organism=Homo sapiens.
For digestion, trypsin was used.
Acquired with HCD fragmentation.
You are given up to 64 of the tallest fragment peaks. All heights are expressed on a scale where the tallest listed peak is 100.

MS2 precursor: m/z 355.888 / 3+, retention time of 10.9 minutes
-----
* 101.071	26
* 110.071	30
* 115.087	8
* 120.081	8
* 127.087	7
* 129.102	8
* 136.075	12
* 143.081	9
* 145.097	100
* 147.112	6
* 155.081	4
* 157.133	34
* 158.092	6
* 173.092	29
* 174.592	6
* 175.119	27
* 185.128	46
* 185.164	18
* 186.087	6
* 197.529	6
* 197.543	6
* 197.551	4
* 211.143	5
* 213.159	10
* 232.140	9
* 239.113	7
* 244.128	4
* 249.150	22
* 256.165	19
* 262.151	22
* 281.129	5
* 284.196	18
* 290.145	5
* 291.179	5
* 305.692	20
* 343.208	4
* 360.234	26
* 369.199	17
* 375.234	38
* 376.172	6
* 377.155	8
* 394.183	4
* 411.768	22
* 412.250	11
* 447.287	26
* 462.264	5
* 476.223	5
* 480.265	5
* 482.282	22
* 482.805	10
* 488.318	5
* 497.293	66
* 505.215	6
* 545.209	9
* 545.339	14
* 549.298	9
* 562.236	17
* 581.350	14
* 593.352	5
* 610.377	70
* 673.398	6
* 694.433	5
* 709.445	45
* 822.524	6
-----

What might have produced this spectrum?
TAALVLHGRK
Estimated confidence: high, 99%

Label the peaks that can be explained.
- 110.071: H immonium
- 115.087: internal AA-CO
- 129.102: y1-H2O
- 143.081: internal AA
- 145.097: a2
- 147.112: y1
- 155.081: b2-H2O
- 157.133: internal AL-CO
- 173.092: b2
- 185.128: internal AL
- 185.164: internal LV-CO
- 213.159: internal LV
- 244.128: b3
- 249.150: y4 2+
- 256.165: internal AAL
- 284.196: internal ALV
- 305.692: y5 2+
- 343.208: y3-NH3
- 360.234: y3
- 411.768: y7 2+
- 447.287: y8 2+
- 480.265: y4-NH3
- 482.805: y9 2+
- 497.293: y4
- 593.352: y5-NH3
- 610.377: y5
- 709.445: y6
- 822.524: y7